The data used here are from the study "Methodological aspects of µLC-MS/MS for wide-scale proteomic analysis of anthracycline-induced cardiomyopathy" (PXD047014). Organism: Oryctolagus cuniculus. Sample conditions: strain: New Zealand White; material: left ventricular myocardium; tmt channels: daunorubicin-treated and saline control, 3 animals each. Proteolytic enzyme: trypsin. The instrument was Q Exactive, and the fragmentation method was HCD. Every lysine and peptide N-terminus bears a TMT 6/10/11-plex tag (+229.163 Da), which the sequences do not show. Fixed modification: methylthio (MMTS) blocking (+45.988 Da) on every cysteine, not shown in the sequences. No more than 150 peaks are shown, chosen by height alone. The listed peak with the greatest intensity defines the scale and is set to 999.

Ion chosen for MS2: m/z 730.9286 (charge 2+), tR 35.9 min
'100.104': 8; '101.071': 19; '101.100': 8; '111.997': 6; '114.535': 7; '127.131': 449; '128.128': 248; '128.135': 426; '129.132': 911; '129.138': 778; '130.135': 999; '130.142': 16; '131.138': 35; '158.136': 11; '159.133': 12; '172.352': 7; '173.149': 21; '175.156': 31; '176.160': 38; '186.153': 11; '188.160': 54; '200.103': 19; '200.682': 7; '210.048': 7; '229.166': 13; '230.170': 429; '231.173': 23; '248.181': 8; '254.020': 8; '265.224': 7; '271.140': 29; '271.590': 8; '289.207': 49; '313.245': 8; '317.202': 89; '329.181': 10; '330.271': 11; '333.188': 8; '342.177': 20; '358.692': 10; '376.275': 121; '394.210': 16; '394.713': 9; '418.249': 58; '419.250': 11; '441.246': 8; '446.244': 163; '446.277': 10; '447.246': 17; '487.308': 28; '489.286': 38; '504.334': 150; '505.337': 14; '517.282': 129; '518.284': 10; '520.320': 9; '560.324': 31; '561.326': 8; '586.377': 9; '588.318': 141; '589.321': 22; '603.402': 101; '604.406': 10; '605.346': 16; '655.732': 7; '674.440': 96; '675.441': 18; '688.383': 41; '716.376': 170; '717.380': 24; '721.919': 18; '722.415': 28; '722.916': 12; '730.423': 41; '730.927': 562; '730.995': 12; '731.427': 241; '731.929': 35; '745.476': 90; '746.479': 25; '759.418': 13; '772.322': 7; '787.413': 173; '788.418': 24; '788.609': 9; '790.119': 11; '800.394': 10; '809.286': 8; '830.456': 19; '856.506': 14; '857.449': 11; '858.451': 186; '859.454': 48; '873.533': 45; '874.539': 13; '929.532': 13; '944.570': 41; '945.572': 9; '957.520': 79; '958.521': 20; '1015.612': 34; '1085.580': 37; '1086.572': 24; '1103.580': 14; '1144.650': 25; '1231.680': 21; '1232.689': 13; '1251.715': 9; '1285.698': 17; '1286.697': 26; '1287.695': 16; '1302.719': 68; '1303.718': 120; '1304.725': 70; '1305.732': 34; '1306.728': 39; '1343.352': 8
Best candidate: SEAAQAAVQK (prob. 99%)
Mods: only the fixed ones; Calculated mass: 1459.8400 Da; Precursor error: +1.8 ppm; Source protein: Very long-chain specific acyl-CoA dehydrogenase, mitochondrial (ACADVL, G1SS41); Cleavage: one end was not made by the enzyme; Order not shown by the fragments: none
Assigned peaks:
| m/z | ion |
|---|---|
| 376.275 | y1 |
| 504.334 | y2 |
| 603.402 | y3 |
| 674.440 | y4 |
| 745.476 | y5 |
| 873.533 | y6 |
| 944.570 | y7 |
| 1015.612 | y8 |
| 1144.650 | y9 |
| 317.202 | b1 |
| 446.244 | b2 |
| 517.282 | b3 |
| 588.318 | b4 |
| 716.376 | b5 |
| 787.413 | b6 |
| 858.451 | b7 |
| 957.520 | b8 |
| 1085.580 | b9 |
| 487.308 | y2-NH3 |
| 586.377 | y3-NH3 |
| 856.506 | y6-NH3 |
| 289.207 | a1 |
| 418.249 | a2 |
| 489.286 | a3 |
| 560.324 | a4 |
| 688.383 | a5 |
| 759.418 | a6 |
| 830.456 | a7 |
| 721.919 | precursor-H2O^2 |
| 722.415 | precursor-NH3^2 |
| 730.927 | precursor^2 |
| 200.103 | internal-AQ |
| 271.140 | internal-AAQ |
| 342.177 | internal-AAQA |
| 101.071 | Imm-Q |
| 230.170 | tag ion |
| 127.131 | reporter ion |
| 128.128 | reporter ion |
| 128.135 | reporter ion |
| 129.132 | reporter ion |
| 129.138 | reporter ion |
| 130.135 | reporter ion |
| 130.142 | reporter ion |
| 131.138 | reporter ion |
| 231.173 | tag ion iso1 |
| 419.250 | a2 iso1 |
| 447.246 | b2 iso1 |
| 505.337 | y2 iso1 |
| 518.284 | b3 iso1 |
| 561.326 | a4 iso1 |
| 589.321 | b4 iso1 |
| 604.406 | y3 iso1 |
| 675.441 | y4 iso1 |
| 717.380 | b5 iso1 |
| 722.916 | precursor-NH3^2 iso1 |
| 731.427 | precursor^2 iso1 |
| 731.929 | precursor^2 iso2 |
| 746.479 | y5 iso1 |
| 788.418 | b6 iso1 |
| 859.454 | b7 iso1 |
| 874.539 | y6 iso1 |
| 945.572 | y7 iso1 |
| 958.521 | b8 iso1 |